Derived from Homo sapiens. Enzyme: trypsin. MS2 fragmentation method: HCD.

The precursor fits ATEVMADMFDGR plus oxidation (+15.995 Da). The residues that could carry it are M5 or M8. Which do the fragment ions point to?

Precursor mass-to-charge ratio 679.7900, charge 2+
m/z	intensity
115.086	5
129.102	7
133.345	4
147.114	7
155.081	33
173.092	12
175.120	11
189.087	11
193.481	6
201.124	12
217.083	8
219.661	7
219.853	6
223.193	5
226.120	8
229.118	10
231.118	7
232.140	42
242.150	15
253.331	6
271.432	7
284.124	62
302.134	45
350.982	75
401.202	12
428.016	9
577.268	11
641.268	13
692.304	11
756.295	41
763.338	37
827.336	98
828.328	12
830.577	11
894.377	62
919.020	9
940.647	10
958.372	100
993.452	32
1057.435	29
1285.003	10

The peptide is ATEVMADM[Oxidation]FDGR, with the modification on M8. The ions y(5) at 641.268, y(6) at 756.295 and y(7) at 827.336 fit M8 and not M5.

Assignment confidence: 99%
Assignments:
958.372	y(8)
827.336	y(7)
284.124	b(3)-H2O
894.377	y(8)-CH4SO
302.134	b(3)
232.140	y(2)
756.295	y(6)
763.338	y(7)-CH4SO
155.081	b(2)-H2O
1057.435	y(9)
641.268	y(5)
173.092	b(2)
401.202	b(4)
201.124	int. EV-CO
175.120	y(1)
577.268	y(5)-CH4SO
229.118	int. EV
231.118	int. VM